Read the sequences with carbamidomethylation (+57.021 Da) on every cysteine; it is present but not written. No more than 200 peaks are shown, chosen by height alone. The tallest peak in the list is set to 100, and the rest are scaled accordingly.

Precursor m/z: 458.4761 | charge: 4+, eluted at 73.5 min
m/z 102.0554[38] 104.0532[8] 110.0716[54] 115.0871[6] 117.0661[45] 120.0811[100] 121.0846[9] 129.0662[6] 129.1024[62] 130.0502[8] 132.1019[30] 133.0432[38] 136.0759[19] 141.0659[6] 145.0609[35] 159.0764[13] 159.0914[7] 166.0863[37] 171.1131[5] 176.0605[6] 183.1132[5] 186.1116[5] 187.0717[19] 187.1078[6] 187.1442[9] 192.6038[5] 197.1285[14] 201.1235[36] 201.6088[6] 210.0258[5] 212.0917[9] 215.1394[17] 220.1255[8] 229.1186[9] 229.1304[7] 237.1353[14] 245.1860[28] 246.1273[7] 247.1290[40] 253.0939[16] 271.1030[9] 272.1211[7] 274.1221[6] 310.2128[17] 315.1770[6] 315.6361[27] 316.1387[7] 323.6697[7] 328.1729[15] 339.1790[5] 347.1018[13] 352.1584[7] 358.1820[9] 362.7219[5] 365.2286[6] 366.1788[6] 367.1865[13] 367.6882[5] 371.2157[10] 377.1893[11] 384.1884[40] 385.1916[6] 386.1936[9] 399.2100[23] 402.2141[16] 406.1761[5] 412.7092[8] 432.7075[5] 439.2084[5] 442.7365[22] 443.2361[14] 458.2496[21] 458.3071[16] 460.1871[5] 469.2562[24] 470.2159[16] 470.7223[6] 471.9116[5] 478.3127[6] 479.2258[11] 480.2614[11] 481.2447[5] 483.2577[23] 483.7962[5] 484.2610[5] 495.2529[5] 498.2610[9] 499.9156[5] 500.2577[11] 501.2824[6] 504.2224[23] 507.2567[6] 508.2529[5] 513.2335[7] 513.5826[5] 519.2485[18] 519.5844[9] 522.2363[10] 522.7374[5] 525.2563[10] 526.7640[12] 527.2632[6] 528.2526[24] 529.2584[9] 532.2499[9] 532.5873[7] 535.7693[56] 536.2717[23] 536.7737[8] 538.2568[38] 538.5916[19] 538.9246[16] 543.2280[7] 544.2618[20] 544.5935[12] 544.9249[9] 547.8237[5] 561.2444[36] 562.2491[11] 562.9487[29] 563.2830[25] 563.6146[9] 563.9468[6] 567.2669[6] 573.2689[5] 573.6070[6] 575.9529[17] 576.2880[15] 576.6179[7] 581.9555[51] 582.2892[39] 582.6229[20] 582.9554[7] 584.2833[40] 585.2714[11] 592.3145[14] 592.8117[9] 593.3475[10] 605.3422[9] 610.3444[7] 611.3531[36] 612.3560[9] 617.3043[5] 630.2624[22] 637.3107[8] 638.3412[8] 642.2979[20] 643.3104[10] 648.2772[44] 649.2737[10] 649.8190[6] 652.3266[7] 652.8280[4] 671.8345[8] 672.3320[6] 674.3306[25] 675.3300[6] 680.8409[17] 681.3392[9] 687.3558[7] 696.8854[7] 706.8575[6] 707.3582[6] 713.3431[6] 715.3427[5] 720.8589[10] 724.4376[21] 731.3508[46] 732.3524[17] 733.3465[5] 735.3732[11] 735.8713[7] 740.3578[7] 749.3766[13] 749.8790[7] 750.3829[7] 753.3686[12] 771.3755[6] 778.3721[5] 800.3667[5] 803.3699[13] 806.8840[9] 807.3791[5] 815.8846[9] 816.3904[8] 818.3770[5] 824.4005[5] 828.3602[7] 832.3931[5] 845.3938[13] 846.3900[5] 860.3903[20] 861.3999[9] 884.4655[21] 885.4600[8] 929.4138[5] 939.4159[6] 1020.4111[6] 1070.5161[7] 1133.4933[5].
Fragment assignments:
mz,ion
132.10,y(1) +L
247.13,y(2) +D
384.19,y(3) +H
483.26,y(4) +V
611.35,y(5) +K
724.44,y(6) +L
362.72,y(6)++
884.47,y(7) +C
442.74,y(7)++
507.26,y(8)++ +E
535.77,y(9)++ +G
592.31,y(10)++ +L
649.82,y(11)++ +D
715.34,y(12)++ +M
562.95,y(14)+++ +TR
581.96,y(15)+++ +G
145.06,b(2) +SG
402.21,b(4) +TR
201.61,b(4)++
648.28,b(6) +MD
818.38,b(8) +LG
567.27,b(15)+++
229.12,y(2)-H2O
366.18,y(3)-H2O
526.76,y(9)-H2O++
192.60,b(4)-H2O++
630.26,b(6)-H2O
315.64,b(6)-H2O++
800.37,b(8)-H2O
929.41,b(9)-H2O
117.07,a(2)
315.18,internal GTR
347.10,internal GEC
365.23,internal KVH
460.19,internal LGEC
478.31,internal LKVH
501.28,internal CLKV
504.22,internal TRMD
102.06,Imm-E
104.05,Imm-M
110.07,Imm-H
133.04,Imm-C(cam)
316.14,b(6)-H2O++ M+1
385.19,y(3) M+1
443.24,y(7)++ M+1
484.26,y(4) M+1
527.26,y(9)-H2O++ M+1
536.27,y(9)++ M+1
536.77,y(9)++ M+2
563.28,y(14)+++ M+1
563.61,y(14)+++ M+2
563.95,y(14)+++ M+3
582.29,y(15)+++ M+1
582.62,y(15)+++ M+2
582.96,y(15)+++ M+3
592.81,y(10)++ M+1
612.36,y(5) M+1
Suggested sequence: SGTRMDLGECLKVHDL
Estimated confidence: very strong
Modifications: only the fixed ones
Error: -0.6 ppm
Bonds covered: 14 of 15
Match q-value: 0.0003
Measured neutral mass: 1829.875 Da
Stretches of unproven order: T3-R4

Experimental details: Sample species: Homo sapiens. The sample: material: prefrontal cortex, sarkosyl-insoluble filament extract; clinical group: FTLD-TDP type C; extract: sarkosyl-insoluble, chymotrypsin digest; fraction: 3. Proteins were cut into peptides with chymotrypsin. Fragmentation: HCD; instrument: Q Exactive Plus.